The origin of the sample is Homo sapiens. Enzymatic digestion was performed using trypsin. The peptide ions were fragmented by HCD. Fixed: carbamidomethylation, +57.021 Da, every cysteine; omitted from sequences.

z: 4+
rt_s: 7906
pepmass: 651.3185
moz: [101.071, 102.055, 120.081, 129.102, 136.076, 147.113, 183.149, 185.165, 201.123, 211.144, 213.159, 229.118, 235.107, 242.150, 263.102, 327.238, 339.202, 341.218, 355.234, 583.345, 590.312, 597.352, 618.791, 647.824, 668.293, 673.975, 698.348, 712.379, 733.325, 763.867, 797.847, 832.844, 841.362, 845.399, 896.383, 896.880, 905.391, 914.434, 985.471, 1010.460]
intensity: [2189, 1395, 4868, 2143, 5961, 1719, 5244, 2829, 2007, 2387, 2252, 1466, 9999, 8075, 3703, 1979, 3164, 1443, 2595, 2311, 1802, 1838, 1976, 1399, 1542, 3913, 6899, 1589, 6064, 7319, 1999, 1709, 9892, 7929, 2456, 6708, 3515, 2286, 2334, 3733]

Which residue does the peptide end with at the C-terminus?
Lysine, K.

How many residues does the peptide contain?
The peptide has 24 residues.

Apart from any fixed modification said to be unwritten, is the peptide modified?
No, nothing to report.

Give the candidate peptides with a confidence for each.
AGIIVEPIQSEGGDNHASDDFFRK
Conf.: high

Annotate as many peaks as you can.
DF-CO internal	235.107
y15^2	841.362
b3	242.150
y16-NH3^2	896.880
y13^2	733.325
PI-CO internal	183.149
imm. F	120.081
y18^3	673.975
y18^2	1010.460
DF internal	263.102
y16^2	905.391
PIQ internal	339.202
IV-CO internal	185.165
b4	355.234
y16-H2O^2	896.383
PI internal	211.144
y8	985.471
b6	583.345
y7	914.434
IV internal	213.159
a2	101.071
y1-H2O	129.102
VE-CO internal	201.123
y14^2	797.847
a4	327.238
y10^2	618.791
y4	597.352
y1	147.113
y15-NH3^2	832.844
y5	712.379
VE internal	229.118
imm. E	102.055

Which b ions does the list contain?
b3, b4 and b6.

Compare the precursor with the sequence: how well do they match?
Referenced to the computed m/z of 651.3188, the error is -0.4 ppm.

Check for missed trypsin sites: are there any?
1, on the C-terminal side of R23.

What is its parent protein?
4-aminobutyrate aminotransferase, mitochondrial (ABAT, P80404), residues 288 to 311.